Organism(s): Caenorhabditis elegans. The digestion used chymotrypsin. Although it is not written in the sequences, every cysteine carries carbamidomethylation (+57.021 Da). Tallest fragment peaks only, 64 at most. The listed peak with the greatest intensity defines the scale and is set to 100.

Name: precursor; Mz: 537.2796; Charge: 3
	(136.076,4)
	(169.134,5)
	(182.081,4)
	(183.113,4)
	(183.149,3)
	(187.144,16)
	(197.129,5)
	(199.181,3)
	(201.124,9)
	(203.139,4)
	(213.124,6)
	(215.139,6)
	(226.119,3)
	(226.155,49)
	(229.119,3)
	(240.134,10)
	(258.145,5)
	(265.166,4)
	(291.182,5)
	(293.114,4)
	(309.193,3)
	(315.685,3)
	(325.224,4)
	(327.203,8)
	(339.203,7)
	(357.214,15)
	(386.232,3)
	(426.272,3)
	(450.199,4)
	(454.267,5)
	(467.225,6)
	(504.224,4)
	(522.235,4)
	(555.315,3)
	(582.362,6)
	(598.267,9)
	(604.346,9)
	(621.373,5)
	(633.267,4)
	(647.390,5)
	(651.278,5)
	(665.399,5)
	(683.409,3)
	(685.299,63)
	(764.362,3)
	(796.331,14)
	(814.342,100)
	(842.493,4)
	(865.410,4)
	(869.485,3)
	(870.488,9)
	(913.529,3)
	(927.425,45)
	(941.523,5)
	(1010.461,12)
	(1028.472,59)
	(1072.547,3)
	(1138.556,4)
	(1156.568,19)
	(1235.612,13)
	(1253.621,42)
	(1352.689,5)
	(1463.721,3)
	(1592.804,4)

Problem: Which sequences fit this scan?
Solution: KEVPKTIESMREY
ID confidence: 0.99

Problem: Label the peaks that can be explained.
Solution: 182.081 [y1 +Y]; 467.225 [y3 +RE]; 598.267 [y4 +M]; 685.299 [y5 +S]; 814.342 [y6 +E]; 927.425 [y7 +I]; 1028.472 [y8 +T]; 1156.568 [y9 +K]; 1253.621 [y10 +P]; 1352.689 [y11 +V]; 258.145 [b2 +KE]; 357.214 [b3 +V]; 454.267 [b4 +P]; 582.362 [b5 +K]; 683.409 [b6 +T]; 293.114 [y2-H2O]; 450.199 [y3-NH3]; 796.331 [y6-H2O]; 1010.461 [y8-H2O]; 1138.556 [y9-H2O]; 1235.612 [y10-H2O]; 1463.721 [y12-H2O]; 240.134 [b2-H2O]; 339.203 [b3-H2O]; 665.399 [b6-H2O]; 426.272 [a4]; 169.134 [VP-CO internal]; 187.144 [TI-CO internal]; 197.129 [VP internal]; 201.124 [EV-CO internal]; 215.139 [TI internal]; 226.155 [PK internal]; 229.119 [EV internal]; 309.193 [PKT-H2O internal]; 325.224 [VPK internal]; 327.203 [PKT internal]; 504.224 [ESMR internal]; 136.076 [immonium Y]

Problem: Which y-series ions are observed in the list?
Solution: y1, y3, y4, y5, y6, y7, y8, y9, y10 and y11.